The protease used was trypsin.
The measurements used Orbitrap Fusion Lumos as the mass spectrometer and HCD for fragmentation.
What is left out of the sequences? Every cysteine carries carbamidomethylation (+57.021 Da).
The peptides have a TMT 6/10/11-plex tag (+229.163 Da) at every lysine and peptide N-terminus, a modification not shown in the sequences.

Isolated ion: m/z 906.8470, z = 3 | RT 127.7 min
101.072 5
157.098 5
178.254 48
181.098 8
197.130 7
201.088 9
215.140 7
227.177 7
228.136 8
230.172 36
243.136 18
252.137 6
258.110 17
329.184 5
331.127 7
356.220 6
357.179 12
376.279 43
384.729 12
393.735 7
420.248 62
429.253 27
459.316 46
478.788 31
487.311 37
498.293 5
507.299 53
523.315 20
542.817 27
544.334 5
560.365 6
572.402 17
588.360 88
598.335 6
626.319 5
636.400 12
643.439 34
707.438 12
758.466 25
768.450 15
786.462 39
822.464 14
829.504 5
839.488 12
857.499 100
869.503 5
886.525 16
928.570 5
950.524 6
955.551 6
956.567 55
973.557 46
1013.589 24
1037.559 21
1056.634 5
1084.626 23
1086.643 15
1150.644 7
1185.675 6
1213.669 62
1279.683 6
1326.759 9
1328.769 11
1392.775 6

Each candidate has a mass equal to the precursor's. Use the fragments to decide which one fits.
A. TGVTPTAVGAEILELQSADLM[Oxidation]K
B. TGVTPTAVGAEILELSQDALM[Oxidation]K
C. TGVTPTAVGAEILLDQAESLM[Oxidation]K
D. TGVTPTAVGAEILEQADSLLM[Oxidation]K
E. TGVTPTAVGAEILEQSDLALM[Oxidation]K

TGVTPTAVGAEILELSQDALM[Oxidation]K, candidate B. Matched b and y ions stand at 17 for A, 19 for B, 14 for C, 15 for D and 16 for E.

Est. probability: 0.99
Marked peaks: 857.499 is b7, 588.360 is b4, 1213.669 is b11, 956.567 is b8, 459.316 is a3, 973.557 is y7-CH4SO, 376.279 is y1, 786.462 is b6, 487.311 is b3, 230.172 is whole tag, 643.439 is y4-CH4SO, 758.466 is a6, 1013.589 is b9, 1084.626 is b10, 1037.559 is y7, 523.315 is y2, 243.136 is internal EI, 572.402 is y3-CH4SO, 258.110 is internal GAE, 886.525 is y6-CH4SO, 768.450 is b6-H2O, 1086.643 is y8-CH4SO, 822.464 is y5, 707.438 is y4, 636.400 is y3, 357.179 is internal VGAE, 839.488 is b7-H2O, 1328.769 is y10-CH4SO, 201.088 is internal AE, 1326.759 is b12, 228.136 is internal AVG, 215.140 is internal EI-CO, 1150.644 is y8, 331.127 is internal SQD, 227.177 is internal IL, 560.365 is a4, 356.220 is internal EIL, 1185.675 is a11, 950.524 is y6, 1392.775 is y10, 1279.683 is y9, 829.504 is a7, 1056.634 is a10, 928.570 is a8, 101.072 is imm. Q, 157.098 is internal GV, 329.184 is internal LSQ